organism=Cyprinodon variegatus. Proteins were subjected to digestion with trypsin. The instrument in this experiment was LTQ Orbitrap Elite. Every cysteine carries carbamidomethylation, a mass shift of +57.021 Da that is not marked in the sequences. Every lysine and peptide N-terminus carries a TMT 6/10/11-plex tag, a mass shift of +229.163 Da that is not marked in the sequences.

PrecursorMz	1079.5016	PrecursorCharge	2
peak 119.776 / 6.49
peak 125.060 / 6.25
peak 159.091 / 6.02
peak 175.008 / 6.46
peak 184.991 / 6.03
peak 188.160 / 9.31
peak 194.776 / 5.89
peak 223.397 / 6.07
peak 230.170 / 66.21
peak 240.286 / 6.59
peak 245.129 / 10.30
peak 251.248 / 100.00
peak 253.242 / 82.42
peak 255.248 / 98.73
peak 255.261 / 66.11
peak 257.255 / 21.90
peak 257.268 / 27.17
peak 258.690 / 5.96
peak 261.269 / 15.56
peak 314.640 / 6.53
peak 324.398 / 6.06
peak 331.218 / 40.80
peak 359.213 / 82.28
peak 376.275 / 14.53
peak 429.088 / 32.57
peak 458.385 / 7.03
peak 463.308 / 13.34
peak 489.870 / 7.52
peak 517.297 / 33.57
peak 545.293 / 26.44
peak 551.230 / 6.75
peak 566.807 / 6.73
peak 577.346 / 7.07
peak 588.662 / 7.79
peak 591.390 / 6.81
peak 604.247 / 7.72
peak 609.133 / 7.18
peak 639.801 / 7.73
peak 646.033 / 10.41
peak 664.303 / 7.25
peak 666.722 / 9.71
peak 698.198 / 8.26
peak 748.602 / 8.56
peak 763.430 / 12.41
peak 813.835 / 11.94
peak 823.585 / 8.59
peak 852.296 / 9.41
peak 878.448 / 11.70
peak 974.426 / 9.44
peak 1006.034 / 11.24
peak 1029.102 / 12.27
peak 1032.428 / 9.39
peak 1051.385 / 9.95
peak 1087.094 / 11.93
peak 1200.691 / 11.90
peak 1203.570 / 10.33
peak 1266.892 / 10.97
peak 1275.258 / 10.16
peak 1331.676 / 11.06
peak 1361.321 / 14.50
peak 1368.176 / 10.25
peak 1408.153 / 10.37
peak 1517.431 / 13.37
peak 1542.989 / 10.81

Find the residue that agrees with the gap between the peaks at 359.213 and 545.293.
Between the peaks lies a gap of 186.080, matching tryptophan (W), for which the residue mass is 186.079.

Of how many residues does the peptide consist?
Peptide length = 13 residues.

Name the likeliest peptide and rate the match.
  EWPFCTDDDWNSK: 0.99

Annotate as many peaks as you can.
Imm-W = 159.091; intact tag = 230.170; a1+ = 331.218; b1+ = 359.213; y1+ = 376.275; y2+ = 463.308; a2+ = 517.297; b2+ = 545.293; y3+ = 577.346; y4+ = 763.430; y5+ = 878.448

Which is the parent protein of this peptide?
Fibrinogen alpha chain-like (A0A3Q2DFV0), residues 18 to 30.

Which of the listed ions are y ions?
y1, y2, y3, y4 and y5.

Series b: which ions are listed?
b1 and b2.

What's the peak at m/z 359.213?
Peak m/z 359.213 -> b1+: the first residue (E), charge 1+.